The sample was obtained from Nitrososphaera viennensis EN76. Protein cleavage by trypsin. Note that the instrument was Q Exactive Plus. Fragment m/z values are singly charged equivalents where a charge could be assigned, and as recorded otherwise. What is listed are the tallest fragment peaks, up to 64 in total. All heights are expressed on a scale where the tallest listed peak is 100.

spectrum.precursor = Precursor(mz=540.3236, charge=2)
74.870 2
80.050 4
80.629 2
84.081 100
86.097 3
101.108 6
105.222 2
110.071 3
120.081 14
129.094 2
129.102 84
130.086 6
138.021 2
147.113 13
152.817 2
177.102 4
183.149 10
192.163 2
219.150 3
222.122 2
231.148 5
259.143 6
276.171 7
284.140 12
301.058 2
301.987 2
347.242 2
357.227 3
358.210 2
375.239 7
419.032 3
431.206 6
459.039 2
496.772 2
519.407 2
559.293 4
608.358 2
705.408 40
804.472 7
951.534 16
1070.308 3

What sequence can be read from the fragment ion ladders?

The uncharged mass of the precursor at m/z 540.3236 (2+) is 1078.633 Da.

y ions in order from the C-terminus, measured from water plus a proton (19.018):
y1 147.113: +128.095 = K
y? 608.358: +461.245 = residues left unassigned
y? 705.408: +97.050 = P
y? 804.472: +99.064 = V
y? 951.534: +147.062 = F
Remaining mass between the last y ion and MH+: 128.11 = K

b series, reading in from the N-terminus, initial value a proton (1.007):
b2 276.171: +275.164 = a gap that may be F + K (this step gives no order)
b3 375.239: +99.068 = V

So far the sequence reads KFVP<461.245>K, with masses in place of the unread parts.

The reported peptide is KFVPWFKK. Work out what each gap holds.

Gap 461.245 -> WFK (461.243)
The peptide's calculated mass is 1078.633 Da.

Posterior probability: 99%
Fragment matches: 84.081 (immonium K-NH3) | 101.108 (a(1)) | 120.081 (immonium F) | 129.102 (y(1)-H2O) | 130.086 (y(1)-NH3) | 147.113 (y(1)) | 259.143 (b(2)-NH3) | 276.171 (b(2)) | 347.242 (a(3)) | 357.227 (b(3)-H2O) | 358.210 (b(3)-NH3) | 375.239 (b(3)) | 431.206 (internal-PWF) | 608.358 (y(4)) | 705.408 (y(5)) | 804.472 (y(6)) | 951.534 (y(7))